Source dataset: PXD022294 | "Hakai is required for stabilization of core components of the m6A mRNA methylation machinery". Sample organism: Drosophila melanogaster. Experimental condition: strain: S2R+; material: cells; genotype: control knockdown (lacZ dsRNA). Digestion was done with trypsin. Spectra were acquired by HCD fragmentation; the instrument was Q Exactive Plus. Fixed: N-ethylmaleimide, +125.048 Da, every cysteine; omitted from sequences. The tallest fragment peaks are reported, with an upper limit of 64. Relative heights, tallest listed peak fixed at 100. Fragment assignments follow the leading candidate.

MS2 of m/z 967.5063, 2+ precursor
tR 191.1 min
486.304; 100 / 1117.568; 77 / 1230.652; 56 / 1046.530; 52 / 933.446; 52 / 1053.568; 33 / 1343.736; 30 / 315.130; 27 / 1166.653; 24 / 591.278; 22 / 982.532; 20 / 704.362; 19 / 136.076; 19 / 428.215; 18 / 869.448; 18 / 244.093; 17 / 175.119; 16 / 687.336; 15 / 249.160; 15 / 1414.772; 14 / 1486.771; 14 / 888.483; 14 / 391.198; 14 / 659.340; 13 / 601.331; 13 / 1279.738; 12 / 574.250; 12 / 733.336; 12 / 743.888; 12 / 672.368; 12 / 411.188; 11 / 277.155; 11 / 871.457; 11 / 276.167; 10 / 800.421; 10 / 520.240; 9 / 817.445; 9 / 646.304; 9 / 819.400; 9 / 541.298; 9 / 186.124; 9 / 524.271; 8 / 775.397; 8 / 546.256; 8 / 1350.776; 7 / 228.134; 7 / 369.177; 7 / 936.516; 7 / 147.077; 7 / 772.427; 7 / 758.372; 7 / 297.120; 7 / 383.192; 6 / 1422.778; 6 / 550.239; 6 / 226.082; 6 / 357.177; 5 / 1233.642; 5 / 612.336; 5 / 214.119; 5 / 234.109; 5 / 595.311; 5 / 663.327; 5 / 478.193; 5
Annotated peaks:
m/z 136.076: Imm-Y
m/z 175.119: y1
m/z 226.082: internal NE-H2O
m/z 228.134: internal LN
m/z 244.093: internal NE
m/z 249.160: a2
m/z 276.167: y2
m/z 277.155: b2
m/z 297.120: internal NEA-H2O
m/z 315.130: internal NEA
m/z 357.177: internal LNE
m/z 391.198: b3
m/z 428.215: internal LNEA
m/z 486.304: y4
m/z 520.240: b4
m/z 574.250: b5-NH3
m/z 591.278: b5
m/z 601.331: y5
m/z 672.368: y6
m/z 687.336: b6-NH3
m/z 704.362: b6
m/z 800.421: b7-NH3
m/z 817.445: b7
m/z 819.400: y7
m/z 869.448: y8-CH4SO
m/z 871.457: b8-NH3
m/z 888.483: b8
m/z 933.446: y8
m/z 982.532: y9-CH4SO
m/z 1046.530: y9
m/z 1053.568: y10-CH4SO
m/z 1117.568: y10
m/z 1166.653: y11-CH4SO
m/z 1230.652: y11
m/z 1279.738: y12-CH4SO
m/z 1343.736: y12
m/z 1350.776: y13-CH4SO
m/z 1414.772: y13
Best candidate: YLNEALLAINM[Oxidation]ADPITR
Conf.: very high, 99%
Modified residues: oxidation on M11
Elemental formula: C85H140N22O27S
Theoretical neutral mass: 1932.9979 Da
Error: +0.1 ppm
Matched intensity: 80%
Backbone bonds with an ion: 14 of 16
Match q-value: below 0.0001
Source protein: Enhancer of mRNA-decapping protein 4 homolog (Ge-1, Q9VKK1)
Position in protein: 1293-1309
Residues whose order the peaks leave open: Y1-L2, P14-I15